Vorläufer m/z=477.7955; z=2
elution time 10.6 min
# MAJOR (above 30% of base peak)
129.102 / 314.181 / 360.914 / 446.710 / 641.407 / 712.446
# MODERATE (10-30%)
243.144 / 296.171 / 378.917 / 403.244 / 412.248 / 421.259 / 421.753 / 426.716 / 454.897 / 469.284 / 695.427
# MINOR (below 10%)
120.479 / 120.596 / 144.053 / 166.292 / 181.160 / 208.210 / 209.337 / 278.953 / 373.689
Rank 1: GGKAPRKQL, probability 0.99
Chemical formula: C41H75N15O11
Mass error: -0.6 ppm
Share of listed intensity explained: 53%
Backbone bonds with an ion: 4 of 8
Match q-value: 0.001
Fragment assignments: 243.144 [b(3)] | 296.171 [b(4)-H2O] | 314.181 [b(4)] | 403.244 [b(8)-H2O^2+] | 412.248 [b(8)^2+] | 469.284 [p-NH3^2+] | 641.407 [y(5)] | 695.427 [b(7)] | 712.446 [y(6)]

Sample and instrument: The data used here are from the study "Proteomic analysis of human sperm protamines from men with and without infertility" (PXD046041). The sample originates from Homo sapiens. Sample conditions: material: sperm; extract: acid-extracted protamines, gel bands of protamine 1 and 2. Protease used: chymotrypsin. Data acquired on Orbitrap Fusion Lumos.